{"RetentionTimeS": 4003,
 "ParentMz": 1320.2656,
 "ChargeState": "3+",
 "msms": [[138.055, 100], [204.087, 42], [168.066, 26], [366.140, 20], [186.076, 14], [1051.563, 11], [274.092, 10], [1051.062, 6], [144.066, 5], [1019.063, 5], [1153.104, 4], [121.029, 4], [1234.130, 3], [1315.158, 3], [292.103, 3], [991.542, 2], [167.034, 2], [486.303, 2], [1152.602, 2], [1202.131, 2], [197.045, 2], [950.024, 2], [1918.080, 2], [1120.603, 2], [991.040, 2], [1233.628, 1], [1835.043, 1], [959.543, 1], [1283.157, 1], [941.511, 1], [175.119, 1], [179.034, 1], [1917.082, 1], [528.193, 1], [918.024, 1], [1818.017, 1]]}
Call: (tmtpro)-M(ox)IENGSLSFLPTLR plus an N-glycan near 2061 Da; its composition is open
Match confidence: 0.90
Marked peaks: 175.119 = y1, 486.303 = y4, 1152.602 = b8, 138.055 = ox HexNAc fragment, 144.066 = ox HexNAc fragment, 168.066 = ox HexNAc-2H2O, 186.076 = ox HexNAc-H2O, 204.087 = ox HexNAc, 366.140 = ox HexHexNAc, 528.193 = ox Hex2HexNAc, 1051.062 = Y1++, 1233.628 = Y3++, 1051.563 = Y1++ M+1, 1234.130 = Y3++ M+1

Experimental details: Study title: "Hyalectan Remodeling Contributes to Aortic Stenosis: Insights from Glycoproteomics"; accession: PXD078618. Sample source (organism): Homo sapiens. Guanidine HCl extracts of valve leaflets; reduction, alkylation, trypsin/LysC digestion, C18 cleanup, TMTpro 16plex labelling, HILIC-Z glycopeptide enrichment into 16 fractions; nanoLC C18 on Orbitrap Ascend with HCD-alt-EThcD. Experimental condition: material: aortic valve leaflet; extract: guanidine HCl extract, glycopeptide enriched (HILIC-Z); multiplexed groups: control valve, noncalcified and calcified regions of diseased valve, pooled reference. Enzymatic digestion was performed using trypsin. MS instrument: Orbitrap Ascend | fragmentation: HCD.